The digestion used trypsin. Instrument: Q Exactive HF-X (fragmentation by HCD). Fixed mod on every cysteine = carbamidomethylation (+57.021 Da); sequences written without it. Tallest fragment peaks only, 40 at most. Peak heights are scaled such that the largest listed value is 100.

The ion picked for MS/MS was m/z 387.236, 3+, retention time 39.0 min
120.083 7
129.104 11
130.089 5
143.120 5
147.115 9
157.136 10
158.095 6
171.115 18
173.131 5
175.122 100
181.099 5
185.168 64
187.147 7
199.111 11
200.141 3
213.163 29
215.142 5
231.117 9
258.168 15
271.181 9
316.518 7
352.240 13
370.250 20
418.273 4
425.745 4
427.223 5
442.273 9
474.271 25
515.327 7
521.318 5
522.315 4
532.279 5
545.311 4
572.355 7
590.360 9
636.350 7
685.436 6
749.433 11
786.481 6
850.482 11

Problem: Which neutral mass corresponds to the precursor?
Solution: 1158.686 Da, calculated as (m/z − 1.00728) × 3.

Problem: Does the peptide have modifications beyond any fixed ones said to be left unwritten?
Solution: Yes. Present: oxidation on M8.

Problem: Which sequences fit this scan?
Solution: VLPTLDVM[Oxidation]KK, confident

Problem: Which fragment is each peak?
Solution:
* 185.168 = a2+
* 213.163 = b2+
* 474.271 = y8++
* 749.433 = y6+
* 129.104 = y1-H2O+
* 850.482 = y7+
* 147.115 = y1+
* 442.273 = y8-CH4SO++
* 316.518 = y8+++
* 636.350 = y5+
* 786.481 = y7-CH4SO+
* 685.436 = y6-CH4SO+
* 521.318 = y4+
* 130.089 = y1-NH3+
* 427.223 = int(PTLD)
* 425.745 = y7++